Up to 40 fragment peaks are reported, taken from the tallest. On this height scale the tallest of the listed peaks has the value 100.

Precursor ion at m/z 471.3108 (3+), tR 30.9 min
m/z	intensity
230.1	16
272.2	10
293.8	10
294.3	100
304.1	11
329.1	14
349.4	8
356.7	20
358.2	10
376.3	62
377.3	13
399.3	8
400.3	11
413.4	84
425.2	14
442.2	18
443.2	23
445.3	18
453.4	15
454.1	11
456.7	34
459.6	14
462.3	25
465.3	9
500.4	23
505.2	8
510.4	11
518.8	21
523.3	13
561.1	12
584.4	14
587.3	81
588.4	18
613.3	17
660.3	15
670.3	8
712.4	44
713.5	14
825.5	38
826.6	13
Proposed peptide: [TMT6plex]-LIAQGLPNK[TMT6plex] - 75%
Assigned peaks:
- 376.3: y1
- 587.3: y3
- 294.3: y3 2+
- 443.2: y6 2+
- 712.4: b5
- 356.7: b5 2+
- 825.5: b6
- 413.4: b6 2+
- 462.3: b7 2+
- 518.8: b8 2+
- 465.3: precursor-H2O 3+
- 377.3: y1 M+1
- 588.4: y3 M+1
- 713.5: b5 M+1
- 826.6: b6 M+1

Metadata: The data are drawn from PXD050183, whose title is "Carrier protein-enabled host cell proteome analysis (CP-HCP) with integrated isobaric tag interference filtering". The sample under study is from Escherichia coli. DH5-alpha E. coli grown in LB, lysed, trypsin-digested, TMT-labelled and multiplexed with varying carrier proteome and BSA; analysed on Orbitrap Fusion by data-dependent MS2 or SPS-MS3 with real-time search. Recorded for this sample: strain: DH5-alpha; material: cell lysate digest; medium: LB broth. The digesting enzyme was trypsin. Fragment spectra were generated by CID and measured on Orbitrap Fusion. Low-resolution MS/MS; allow 0.5 m/z on fragment masses.